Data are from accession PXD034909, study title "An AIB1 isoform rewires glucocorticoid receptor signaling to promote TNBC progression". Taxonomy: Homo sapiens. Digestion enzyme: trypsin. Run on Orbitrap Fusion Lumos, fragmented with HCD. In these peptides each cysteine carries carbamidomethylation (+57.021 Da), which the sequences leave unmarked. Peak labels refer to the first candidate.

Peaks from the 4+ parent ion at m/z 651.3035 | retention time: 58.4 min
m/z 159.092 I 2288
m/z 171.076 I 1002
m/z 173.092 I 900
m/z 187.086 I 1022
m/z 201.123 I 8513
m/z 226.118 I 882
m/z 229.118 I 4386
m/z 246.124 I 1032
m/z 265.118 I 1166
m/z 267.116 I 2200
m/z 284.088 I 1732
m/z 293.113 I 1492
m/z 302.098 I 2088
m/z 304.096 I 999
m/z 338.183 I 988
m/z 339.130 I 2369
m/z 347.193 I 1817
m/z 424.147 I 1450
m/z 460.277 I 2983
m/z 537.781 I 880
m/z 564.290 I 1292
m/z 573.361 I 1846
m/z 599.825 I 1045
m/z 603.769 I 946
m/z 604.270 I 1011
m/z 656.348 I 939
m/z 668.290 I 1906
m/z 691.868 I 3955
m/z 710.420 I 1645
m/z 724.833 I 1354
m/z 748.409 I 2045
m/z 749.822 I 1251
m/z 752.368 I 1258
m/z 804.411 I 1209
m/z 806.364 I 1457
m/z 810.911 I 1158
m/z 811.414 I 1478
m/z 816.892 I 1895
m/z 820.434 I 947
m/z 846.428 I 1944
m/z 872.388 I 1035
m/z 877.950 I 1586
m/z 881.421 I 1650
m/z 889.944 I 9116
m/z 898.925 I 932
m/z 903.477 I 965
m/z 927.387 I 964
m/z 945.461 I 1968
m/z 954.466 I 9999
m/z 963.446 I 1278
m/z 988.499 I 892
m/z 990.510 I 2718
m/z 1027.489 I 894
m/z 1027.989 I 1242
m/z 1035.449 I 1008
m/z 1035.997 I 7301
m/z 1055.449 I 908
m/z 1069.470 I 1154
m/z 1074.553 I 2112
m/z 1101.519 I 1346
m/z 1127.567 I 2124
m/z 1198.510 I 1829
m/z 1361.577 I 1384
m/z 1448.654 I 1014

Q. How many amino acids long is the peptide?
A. The peptide has 22 residues.

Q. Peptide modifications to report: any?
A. None.

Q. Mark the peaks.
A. 347.193 y3 +AEK, 460.277 y4 +L, 573.361 y5 +L, 710.420 y6 +H, 810.911 y13++, 846.428 y14++ +A, 889.944 y15++ +S, 954.466 y16++ +E, 1035.997 y17++ +Y, 1101.519 y18++ +M, 229.118 b2 +VE, 945.461 y16-H2O++, 1027.489 y17-NH3++, 201.123 a2, 265.118 int. YE-CO, 284.088 int. EGD-H2O, 293.113 int. YE, 302.098 int. EGD, 304.096 int. GDM, 811.414 y13++ isotope, 1027.989 y17-NH3++ isotope

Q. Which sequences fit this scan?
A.
1. VEGDMYESANNRAEYYHLLAEK [very high, 99%]

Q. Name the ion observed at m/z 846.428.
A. m/z 846.428 is labelled y14++, which refers to the last 14 residues (ANNRAEYYHLLAEK), charge 2+.

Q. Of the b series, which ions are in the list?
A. b2.

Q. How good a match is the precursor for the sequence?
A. m/z calculated: 651.3024. Resulting error: +1.7 ppm.